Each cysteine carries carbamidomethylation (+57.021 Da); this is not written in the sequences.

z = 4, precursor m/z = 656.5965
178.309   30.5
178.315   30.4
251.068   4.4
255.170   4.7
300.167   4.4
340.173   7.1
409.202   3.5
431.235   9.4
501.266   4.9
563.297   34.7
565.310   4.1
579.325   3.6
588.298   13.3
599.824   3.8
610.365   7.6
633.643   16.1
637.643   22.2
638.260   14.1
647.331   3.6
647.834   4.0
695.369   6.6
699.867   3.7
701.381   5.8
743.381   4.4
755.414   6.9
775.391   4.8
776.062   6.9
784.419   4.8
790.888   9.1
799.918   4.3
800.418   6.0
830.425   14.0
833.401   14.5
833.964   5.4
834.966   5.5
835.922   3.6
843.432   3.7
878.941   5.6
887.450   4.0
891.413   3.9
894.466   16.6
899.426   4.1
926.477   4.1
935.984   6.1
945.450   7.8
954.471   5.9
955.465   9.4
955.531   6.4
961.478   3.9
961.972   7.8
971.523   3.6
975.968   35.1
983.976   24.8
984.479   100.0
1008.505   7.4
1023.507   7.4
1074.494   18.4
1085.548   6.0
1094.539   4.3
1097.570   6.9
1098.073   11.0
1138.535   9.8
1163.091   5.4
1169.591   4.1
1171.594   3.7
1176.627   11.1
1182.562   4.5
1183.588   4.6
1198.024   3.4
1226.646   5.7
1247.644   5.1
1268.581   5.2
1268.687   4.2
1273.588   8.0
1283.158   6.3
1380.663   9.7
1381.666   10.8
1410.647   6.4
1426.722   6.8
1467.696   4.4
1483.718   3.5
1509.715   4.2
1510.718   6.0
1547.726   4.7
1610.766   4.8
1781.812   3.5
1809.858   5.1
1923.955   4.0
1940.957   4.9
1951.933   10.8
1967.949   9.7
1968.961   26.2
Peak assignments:
579.325,y(12)++
501.266,y(16)+++
799.918,y(17)++ +P
843.432,y(18)++ +S
599.824,z(13)++
699.867,z(15)++ +AE
743.381,z(16)++ +S
878.941,z(19)++ +SSP
1097.570,z(23)++
431.235,c(4)
755.414,c(7) +LPN
955.531,c(9) +LS
1226.646,c(12) +SPS
1426.722,c(14) +AE
1008.505,c(21)++
1085.548,c(23)++ +GP
1169.591,c(25)++ +AP
1247.644,c(26)++ +R
610.365,z(6)+H
800.418,y(17)++ isotope
1098.073,z(23)++ isotope
Candidate peptides:
1. AADRLPNLSSPSAEGPPGPPSGPAPRK: 0.90
Modifications: none; Formula: C113H183N35O37; Calculated monoisotopic mass: 2622.3514 Da; Taxon: Homo sapiens; Measured neutral mass: 2622.357 Da

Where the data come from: The sample material stems from Homo sapiens. Recorded for this sample: material: frontal cortex; clinical group: Alzheimer disease; extract: sarkosyl-insoluble Tau fraction. The protease used was trypsin. MS instrument: Orbitrap Fusion Lumos | fragmentation: EThcD.